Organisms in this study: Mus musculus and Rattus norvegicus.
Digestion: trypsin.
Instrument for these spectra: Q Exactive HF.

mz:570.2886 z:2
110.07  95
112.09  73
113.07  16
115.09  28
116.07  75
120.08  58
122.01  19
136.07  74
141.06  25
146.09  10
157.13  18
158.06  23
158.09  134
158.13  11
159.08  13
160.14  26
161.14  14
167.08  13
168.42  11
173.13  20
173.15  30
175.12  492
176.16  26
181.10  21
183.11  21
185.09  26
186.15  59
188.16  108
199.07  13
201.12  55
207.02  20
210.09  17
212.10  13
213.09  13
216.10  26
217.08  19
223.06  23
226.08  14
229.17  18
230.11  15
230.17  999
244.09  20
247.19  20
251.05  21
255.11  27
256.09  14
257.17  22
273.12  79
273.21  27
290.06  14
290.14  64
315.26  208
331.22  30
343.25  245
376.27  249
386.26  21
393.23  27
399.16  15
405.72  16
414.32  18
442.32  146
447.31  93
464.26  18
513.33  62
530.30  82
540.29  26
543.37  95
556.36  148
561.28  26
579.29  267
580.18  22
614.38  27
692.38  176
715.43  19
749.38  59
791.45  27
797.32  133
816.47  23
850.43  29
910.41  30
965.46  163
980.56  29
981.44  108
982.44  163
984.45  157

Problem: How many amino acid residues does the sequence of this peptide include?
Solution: 8 residues long.

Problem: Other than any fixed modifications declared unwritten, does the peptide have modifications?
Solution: Yes, modified as follows: a TMT 6/10/11-plex tag on the N-terminus and methylthio (MMTS) blocking on C4.

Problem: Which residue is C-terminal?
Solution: Arginine, symbol R.

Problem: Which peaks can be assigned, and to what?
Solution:
175.12	y1
290.14	y2
797.32	y7
343.25	b1
442.32	b2
543.37	b3
749.38	b5
850.43	b6
965.46	b7
158.09	y1-NH3
273.12	y2-NH3
216.10	y4-NH3^2
580.18	y5-NH3
315.26	a1
414.32	a2
561.28	p-H2O^2
112.09	Imm-R-NH3
230.17	cleaved tag

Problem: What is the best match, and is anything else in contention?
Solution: (+229.16)-IVTC(+45.99)GTDR
P(correct): 0.99
Likely interfering peptide: (+229.16)-YADIVTTTTHK(+229.16)/3 at m/z 569.99, with y1 376.27, b2 464.26, y2 513.33, b3 579.29, y3 614.38, b4 692.38, y4 715.43, b5 791.45, y5 816.47